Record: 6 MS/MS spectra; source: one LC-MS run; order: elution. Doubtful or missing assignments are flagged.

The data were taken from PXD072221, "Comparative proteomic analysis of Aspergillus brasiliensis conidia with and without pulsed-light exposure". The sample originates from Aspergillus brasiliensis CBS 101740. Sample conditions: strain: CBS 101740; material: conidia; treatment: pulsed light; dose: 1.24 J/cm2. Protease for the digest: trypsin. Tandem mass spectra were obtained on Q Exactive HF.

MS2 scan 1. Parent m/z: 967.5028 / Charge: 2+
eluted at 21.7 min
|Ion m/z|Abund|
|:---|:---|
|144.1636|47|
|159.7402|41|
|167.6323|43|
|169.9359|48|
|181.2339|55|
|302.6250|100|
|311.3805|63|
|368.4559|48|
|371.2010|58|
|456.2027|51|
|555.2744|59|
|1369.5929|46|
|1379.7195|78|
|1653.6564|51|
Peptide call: TPEQVKAEGAPENLVSHK
Reliability: low
Neutral mass: 1932.991 Da
Assignments: 371.20 = y3, 456.20 = b4, 555.27 = b5, 1379.72 = y13

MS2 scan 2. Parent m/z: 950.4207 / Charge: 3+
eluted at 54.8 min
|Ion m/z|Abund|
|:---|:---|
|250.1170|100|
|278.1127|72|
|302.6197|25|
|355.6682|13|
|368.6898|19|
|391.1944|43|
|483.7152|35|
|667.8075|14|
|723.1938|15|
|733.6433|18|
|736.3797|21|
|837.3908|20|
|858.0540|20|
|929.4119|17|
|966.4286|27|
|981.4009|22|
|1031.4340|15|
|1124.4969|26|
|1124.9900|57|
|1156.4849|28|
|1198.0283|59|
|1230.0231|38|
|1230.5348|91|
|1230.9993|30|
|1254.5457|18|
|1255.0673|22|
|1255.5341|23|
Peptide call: NYIFGGHVAEYM[Oxidation]EGLADDDEERFR
Reliability: high
Explained intensity: 77% | Backbone bonds with an ion: 6 of 23 | Neutral mass: 2848.240 Da
Assignments: 250.12 = a2, 278.11 = b2, 368.69 = y5^2, 391.19 = b3, 483.72 = y7^2, 736.38 = y5, 858.05 = y22^3, 966.43 = y7, 981.40 = y16^2, 1124.50 = y20-64^2, 1124.99 = y20-64^2 13C, 1156.48 = y20^2, 1198.03 = y21-64^2, 1230.02 = y21^2, 1230.53 = y21^2 13C, 1255.53 = b22-18^2

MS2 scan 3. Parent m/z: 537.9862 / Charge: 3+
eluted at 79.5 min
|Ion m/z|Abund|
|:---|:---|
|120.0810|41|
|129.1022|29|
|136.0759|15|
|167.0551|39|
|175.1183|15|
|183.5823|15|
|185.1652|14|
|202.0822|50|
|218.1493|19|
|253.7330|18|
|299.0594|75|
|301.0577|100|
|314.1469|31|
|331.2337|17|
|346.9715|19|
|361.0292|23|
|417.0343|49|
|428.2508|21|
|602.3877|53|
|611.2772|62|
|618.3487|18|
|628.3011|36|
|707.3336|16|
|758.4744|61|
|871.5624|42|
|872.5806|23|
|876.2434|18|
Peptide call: SNLGANAILGVSLAIAK
Reliability: high
Explained intensity: 44% | Backbone bonds with an ion: 7 of 16 | Neutral mass: 1610.937 Da
Assignments: 129.10 = y1-18, 202.08 = b2, 218.15 = y2, 314.15 = internal GANA, 331.23 = y3, 602.39 = y6, 611.28 = b7-17, 628.30 = b7, 758.47 = y8, 871.56 = y9

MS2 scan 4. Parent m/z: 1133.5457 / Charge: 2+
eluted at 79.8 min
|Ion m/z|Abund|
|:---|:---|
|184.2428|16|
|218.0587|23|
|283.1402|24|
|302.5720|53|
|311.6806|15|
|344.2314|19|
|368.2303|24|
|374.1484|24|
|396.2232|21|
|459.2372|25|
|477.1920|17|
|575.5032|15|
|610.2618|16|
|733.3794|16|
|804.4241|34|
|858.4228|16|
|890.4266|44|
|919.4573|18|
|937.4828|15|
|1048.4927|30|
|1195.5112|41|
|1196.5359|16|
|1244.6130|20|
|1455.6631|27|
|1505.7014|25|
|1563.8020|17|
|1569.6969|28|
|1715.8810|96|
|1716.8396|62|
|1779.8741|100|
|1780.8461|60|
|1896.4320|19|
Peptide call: GVGC[Carbamidomethyl]IPINFLM[Oxidation]EDAATAEVSR
Reliability: high
Explained intensity: 39% | Backbone bonds with an ion: 9 of 20 | Neutral mass: 2265.077 Da
Assignments: 374.15 = b4, 733.38 = y7, 804.42 = y8, 890.43 = y16^2, 919.46 = y9, 1048.49 = y10, 1195.51 = y11, 1244.61 = y12-64, 1455.66 = y13, 1569.70 = y14, 1779.87 = y16

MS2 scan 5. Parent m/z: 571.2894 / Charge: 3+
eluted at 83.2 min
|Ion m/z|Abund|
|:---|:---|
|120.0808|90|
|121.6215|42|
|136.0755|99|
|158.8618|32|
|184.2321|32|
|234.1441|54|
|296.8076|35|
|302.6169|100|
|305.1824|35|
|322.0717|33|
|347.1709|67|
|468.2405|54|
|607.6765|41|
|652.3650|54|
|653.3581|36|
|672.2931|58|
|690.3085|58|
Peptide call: QAFIDDLEQALYASK
Reliability: high
Explained intensity: 62% | Backbone bonds with an ion: 6 of 14 | Neutral mass: 1710.846 Da
Assignments: 120.08 = F immonium, 136.08 = Y immonium, 234.14 = y2, 305.18 = y3, 347.17 = b3, 468.24 = y4, 652.37 = y6, 672.29 = b6-18, 690.31 = b6

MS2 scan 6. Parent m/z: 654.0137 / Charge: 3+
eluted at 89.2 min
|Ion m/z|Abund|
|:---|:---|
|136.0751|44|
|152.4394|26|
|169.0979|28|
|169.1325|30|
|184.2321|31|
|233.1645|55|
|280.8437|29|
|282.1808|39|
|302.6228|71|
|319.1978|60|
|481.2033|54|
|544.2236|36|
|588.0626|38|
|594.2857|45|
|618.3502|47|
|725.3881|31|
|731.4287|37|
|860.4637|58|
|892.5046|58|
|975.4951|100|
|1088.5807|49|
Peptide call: ENSPAIIFIDEIDAIATK
Reliability: high
Explained intensity: 57% | Backbone bonds with an ion: 7 of 17 | Neutral mass: 1959.019 Da
Assignments: 169.10 = internal PA, 282.18 = internal PAI, 319.20 = y3, 481.20 = b5-18, 594.29 = b6-18, 618.35 = y6, 725.39 = b7, 731.43 = y7, 860.46 = y8, 975.50 = y9, 1088.58 = y10